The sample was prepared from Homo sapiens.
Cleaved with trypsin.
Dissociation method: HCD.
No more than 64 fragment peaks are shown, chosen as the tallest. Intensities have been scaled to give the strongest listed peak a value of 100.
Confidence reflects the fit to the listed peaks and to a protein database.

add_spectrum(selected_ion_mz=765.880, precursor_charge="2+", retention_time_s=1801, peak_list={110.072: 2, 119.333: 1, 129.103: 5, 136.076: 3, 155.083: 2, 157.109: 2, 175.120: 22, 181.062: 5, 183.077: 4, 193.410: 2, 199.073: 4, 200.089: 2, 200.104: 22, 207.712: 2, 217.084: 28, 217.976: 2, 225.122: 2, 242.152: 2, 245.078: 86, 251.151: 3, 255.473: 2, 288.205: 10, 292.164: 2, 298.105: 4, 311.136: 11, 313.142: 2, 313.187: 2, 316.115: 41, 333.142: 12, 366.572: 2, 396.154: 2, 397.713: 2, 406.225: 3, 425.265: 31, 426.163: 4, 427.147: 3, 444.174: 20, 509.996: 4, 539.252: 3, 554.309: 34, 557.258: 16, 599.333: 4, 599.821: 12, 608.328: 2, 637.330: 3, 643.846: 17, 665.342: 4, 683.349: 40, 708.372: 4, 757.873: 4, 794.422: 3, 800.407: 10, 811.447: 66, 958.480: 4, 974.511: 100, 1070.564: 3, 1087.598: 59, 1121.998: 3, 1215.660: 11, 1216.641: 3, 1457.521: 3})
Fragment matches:
m/z 974.51: y7
m/z 245.08: b2
m/z 811.45: y6
m/z 1087.60: y8
m/z 316.12: b3
m/z 683.35: y5
m/z 554.31: y4
m/z 425.27: y3
m/z 217.08: a2
m/z 200.10: int(AQ)
m/z 175.12: y1
m/z 444.17: b4
m/z 643.85: y10 2+
m/z 557.26: b5
m/z 599.82: y9-NH3 2+
m/z 1215.66: y9
m/z 288.21: y2
m/z 298.11: b3-H2O
m/z 599.33: y9-H2O 2+
m/z 426.16: b4-H2O
m/z 665.34: y5-H2O
m/z 708.37: y11 2+
m/z 251.15: int(HL)
m/z 794.42: y6-NH3
m/z 136.08: immonium Y
m/z 539.25: b5-H2O
m/z 427.15: b4-NH3
m/z 1070.56: y8-NH3
m/z 406.23: y6 2+
m/z 313.19: int(AQL)
m/z 608.33: y9 2+
m/z 397.71: y6-NH3 2+
m/z 242.15: int(QL)
m/z 396.15: int(EEH)
m/z 110.07: immonium H
m/z 157.11: y1-H2O
Sequences that fit:
  DEAQLYKEEHLR	0.90
Modifications: none
Chemical formula: C66H103N19O23
Protein match: Exocyst complex component 3 (EXOC3, O60645)
Protein positions: 467-478
Order taken from the database: none